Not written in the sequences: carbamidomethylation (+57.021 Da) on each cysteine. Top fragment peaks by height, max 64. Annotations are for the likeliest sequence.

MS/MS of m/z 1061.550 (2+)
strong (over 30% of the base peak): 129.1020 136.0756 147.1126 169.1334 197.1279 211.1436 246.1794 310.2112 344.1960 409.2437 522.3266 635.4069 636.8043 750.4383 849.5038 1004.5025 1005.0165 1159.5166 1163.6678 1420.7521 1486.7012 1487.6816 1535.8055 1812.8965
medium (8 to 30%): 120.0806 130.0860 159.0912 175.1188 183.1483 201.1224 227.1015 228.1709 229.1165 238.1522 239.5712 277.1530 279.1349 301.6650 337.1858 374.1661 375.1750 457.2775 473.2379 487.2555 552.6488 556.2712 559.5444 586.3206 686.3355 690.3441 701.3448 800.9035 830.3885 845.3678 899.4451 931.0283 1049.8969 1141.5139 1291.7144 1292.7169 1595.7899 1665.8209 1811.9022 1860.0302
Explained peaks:
147.1126 → y1
246.1794 → y2
409.2437 → y3
522.3266 → y4
635.4069 → y5
750.4383 → y6
849.5038 → y7
1163.6678 → y10
1291.7144 → y11
1420.7521 → y12
1535.8055 → y13
1811.9022 → y15
1004.5025 → y17++
211.1436 → b2
310.2112 → b3
457.2775 → b4
586.3206 → b5
701.3448 → b6
830.3885 → b7
1159.5166 → b10
1486.7012 → b13
129.1020 → y1-H2O
130.0860 → y1-NH3
228.1709 → y2-H2O
1141.5139 → b10-H2O
183.1483 → a2
169.1334 → internal PV-CO
197.1279 → internal PV
201.1224 → internal DI-CO
229.1165 → internal DI
277.1530 → internal LY
344.1960 → internal PVF
473.2379 → internal PVFE
120.0806 → F immonium
136.0756 → Y immonium
1292.7169 → y11 isotope
1812.8965 → y15 isotope
Potential peptides:
1. IPVFEDEQSNIVDILYVK with an M+1 precursor: 85%
Formula: C98H153N21O31 | Explained intensity: 73% | Protein's organism: Homo sapiens

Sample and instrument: Origin (species): Homo sapiens. Digest: trypsin. Fragmentation type: HCD.